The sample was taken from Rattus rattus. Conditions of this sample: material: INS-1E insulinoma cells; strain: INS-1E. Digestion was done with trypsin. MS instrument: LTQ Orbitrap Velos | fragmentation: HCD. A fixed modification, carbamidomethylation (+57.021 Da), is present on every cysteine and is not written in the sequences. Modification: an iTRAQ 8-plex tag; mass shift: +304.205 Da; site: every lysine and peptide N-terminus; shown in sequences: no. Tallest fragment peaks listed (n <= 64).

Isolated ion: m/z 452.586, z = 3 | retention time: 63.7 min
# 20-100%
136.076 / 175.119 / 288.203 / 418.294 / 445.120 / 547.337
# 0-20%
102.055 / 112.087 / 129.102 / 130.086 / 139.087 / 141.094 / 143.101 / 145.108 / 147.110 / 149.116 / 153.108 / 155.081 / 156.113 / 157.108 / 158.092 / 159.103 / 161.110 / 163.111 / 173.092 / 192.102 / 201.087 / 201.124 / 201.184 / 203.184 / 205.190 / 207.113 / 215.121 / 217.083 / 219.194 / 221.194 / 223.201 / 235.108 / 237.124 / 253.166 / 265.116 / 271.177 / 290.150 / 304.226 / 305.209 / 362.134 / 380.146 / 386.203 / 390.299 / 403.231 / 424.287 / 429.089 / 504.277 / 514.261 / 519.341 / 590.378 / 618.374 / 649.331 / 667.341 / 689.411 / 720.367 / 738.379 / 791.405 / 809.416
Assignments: [(175.12, "y1"), (288.20, "y2"), (403.23, "y3"), (504.28, "y4"), (667.34, "y5"), (738.38, "y6"), (809.42, "y7"), (418.29, "b1"), (547.34, "b2"), (618.37, "b3"), (689.41, "b4"), (157.11, "y1-H2O"), (158.09, "y1-NH3"), (271.18, "y2-NH3"), (386.20, "y3-NH3"), (649.33, "y5-H2O"), (720.37, "y6-H2O"), (791.41, "y7-H2O"), (390.30, "a1"), (519.34, "a2"), (590.38, "a3"), (173.09, "int(EA-CO)"), (201.09, "int(EA)"), (207.11, "int(AY-CO)"), (217.08, "int(TD)"), (235.11, "int(AY)"), (237.12, "int(YT-CO)"), (265.12, "int(YT)"), (362.13, "int(YTD-H2O)"), (380.15, "int(YTD)"), (102.06, "Imm-E"), (112.09, "Imm-R-NH3"), (136.08, "Imm-Y"), (305.21, "tag ion")]
Candidate: LEAAYTDLR (99%)
Modified residues: only the fixed ones; Bond coverage: 8 of 8; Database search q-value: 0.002